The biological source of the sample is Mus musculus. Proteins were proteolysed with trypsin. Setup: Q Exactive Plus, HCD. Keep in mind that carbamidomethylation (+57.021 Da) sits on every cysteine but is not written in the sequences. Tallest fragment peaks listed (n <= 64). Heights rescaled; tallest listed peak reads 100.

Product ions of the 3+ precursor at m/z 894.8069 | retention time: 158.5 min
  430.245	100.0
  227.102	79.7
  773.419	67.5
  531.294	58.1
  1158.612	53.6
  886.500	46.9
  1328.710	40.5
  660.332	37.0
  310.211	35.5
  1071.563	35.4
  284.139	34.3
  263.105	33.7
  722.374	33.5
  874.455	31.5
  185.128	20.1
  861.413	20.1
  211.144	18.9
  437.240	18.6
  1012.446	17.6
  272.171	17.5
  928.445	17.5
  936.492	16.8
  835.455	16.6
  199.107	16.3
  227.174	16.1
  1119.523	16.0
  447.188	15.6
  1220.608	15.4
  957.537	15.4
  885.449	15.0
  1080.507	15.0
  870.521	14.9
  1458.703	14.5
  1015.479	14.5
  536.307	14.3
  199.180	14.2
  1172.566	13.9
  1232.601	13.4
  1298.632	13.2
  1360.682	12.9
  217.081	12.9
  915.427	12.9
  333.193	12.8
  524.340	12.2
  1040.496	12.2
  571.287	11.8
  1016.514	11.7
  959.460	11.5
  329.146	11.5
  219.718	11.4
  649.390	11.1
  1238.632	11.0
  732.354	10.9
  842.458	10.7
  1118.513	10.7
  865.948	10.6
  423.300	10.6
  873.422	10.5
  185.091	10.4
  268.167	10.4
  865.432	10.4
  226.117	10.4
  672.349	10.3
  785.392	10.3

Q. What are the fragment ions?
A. y2 at 333.19, y3 at 430.25, y4 at 531.29, y5 at 660.33, y6 at 773.42, y7 at 886.50, y8 at 957.54, y9 at 1071.56, y10 at 1158.61, y12 at 1328.71, b7 at 722.37, b8 at 835.46, b9 at 936.49, y10-NH3++ at 571.29, y16-NH3++ at 865.43, int. AL at 185.13, int. TP at 199.11, int. LL-CO at 199.18, int. PI at 211.14, int. EP at 227.10, int. LL at 227.17, int. PW at 284.14, int. PIV at 310.21, int. PEPI at 437.24, int. PIVLT at 524.34, int. PEPIV at 536.31, int. PEPIVL at 649.39

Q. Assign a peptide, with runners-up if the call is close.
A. GEPEPIVLTPGTYGLSNALLETPWK, very strong

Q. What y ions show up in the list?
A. y2, y3, y4, y5, y6, y7, y8, y9, y10 and y12.